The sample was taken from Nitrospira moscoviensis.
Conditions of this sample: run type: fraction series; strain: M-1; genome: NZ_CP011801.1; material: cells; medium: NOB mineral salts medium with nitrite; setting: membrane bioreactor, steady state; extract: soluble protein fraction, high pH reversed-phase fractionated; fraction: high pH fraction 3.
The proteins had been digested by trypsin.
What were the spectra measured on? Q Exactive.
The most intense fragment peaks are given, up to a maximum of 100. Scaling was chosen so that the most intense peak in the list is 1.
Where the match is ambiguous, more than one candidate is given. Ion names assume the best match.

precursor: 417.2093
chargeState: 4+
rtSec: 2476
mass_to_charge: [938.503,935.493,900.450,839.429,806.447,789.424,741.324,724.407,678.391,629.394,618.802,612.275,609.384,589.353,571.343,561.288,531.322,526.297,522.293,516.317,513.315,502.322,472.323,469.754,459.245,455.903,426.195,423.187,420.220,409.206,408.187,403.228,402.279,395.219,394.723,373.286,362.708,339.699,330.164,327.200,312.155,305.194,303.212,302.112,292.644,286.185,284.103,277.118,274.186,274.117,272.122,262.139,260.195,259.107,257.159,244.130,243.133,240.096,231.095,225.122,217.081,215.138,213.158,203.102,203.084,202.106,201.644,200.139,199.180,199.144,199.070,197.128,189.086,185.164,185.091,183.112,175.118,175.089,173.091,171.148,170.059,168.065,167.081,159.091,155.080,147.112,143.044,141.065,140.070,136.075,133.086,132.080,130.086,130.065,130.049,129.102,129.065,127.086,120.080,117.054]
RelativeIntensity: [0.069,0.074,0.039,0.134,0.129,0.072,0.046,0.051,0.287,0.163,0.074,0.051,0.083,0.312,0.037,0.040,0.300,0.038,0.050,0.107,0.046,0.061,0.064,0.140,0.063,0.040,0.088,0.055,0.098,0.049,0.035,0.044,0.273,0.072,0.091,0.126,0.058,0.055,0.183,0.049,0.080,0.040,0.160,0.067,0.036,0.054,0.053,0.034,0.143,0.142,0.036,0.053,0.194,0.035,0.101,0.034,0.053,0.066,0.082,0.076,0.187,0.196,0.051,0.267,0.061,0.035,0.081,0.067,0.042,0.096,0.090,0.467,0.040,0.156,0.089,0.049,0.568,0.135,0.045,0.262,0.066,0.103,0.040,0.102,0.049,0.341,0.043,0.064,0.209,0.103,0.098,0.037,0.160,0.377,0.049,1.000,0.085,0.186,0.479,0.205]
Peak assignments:
175.118  y1
303.212  y2
402.279  y3
201.644  y3++
531.322  y4
678.391  y5
339.699  y5++
806.447  y6
935.493  y7
561.288  y8++
618.802  y9++
231.095  b2
286.185  y2-NH3
513.315  y4-H2O
257.159  y4-H2O++
789.424  y6-NH3
394.723  y6-H2O++
395.219  y6-NH3++
459.245  y7-H2O++
203.102  a2
120.080  immonium F
159.091  immonium W
Proposed peptides:
1) TEAKDWEQFEVKR 0.99
Modified residues: none | Formula: C74H112N20O24 | Calculated mass: 1664.8158 Da | Matched intensity: 29% | Backbone bonds with an ion: 10 of 12 | Protein's organism: Nitrospira moscoviensis
Likely interfering peptide: VVIVDDHVVVR/3 at m/z 417.25, with b2 199.144, y2 274.186, y4 472.323, y5 609.384, y6 724.407, y7 839.429, y8 938.503